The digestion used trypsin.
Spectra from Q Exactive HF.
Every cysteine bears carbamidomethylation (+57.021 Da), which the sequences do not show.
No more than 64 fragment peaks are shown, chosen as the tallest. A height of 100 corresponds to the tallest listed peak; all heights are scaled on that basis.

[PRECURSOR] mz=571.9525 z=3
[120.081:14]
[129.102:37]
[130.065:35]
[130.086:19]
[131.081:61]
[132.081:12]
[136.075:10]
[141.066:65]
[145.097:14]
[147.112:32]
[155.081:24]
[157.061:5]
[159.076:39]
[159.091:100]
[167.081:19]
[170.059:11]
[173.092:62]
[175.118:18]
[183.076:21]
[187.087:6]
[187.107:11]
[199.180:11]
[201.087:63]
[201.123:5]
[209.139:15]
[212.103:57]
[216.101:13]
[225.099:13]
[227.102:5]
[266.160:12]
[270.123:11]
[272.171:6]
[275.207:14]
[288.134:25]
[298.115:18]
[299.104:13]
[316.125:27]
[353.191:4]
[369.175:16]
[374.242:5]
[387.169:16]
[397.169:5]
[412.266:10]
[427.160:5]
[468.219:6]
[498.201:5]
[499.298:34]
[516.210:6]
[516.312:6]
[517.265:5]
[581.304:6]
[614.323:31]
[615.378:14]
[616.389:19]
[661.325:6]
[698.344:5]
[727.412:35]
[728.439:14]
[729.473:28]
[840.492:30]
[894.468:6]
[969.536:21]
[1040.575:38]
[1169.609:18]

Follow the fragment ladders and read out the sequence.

Precursor: m/z 571.9525; charge: 3+; neutral mass: 1712.836 Da.

y series read C-terminus first; origin at water plus a proton (19.018):
y1 147.112: +128.094 = K
y2 275.207: +128.095 = K
y3 412.266: +137.059 = H
y4 499.298: +87.032 = S
y5 614.323: +115.025 = D
y6 727.412: +113.089 = L/I
y7 840.492: +113.080 = L/I
y8 969.536: +129.044 = E
y9 1040.575: +71.039 = A
y10 1169.609: +129.034 = E
Interval from the last y ion to the full peptide (MH+): 544.23 = a gap (residues unknown)

Partial sequence: <544.23>EAELLDSHKK. Read L as L or I.

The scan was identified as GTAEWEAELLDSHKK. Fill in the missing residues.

GTAEW weighs 544.228, for the gap of 544.23.
Peptide mass: 1712.837 Da (calculated).

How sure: 0.99
Explained peaks: y1-H2O 129.102, y1-NH3 130.086, a2 131.081, b2-H2O 141.066, internal-TA-CO 145.097, y1 147.112, internal-TA-H2O 155.081, b2 159.076, Imm-W 159.091, internal-TA 173.092, internal-AE-H2O 183.076, internal-AE 201.087, b3-H2O 212.103, internal-SH 225.099, internal-HK 266.160, y2 275.207, internal-SHK 353.191, y3 412.266, internal-DSHK 468.219, y4 499.298, internal-AEWE 516.210, y5 614.323, y6 727.412, y7 840.492, y8 969.536, y9 1040.575, y10 1169.609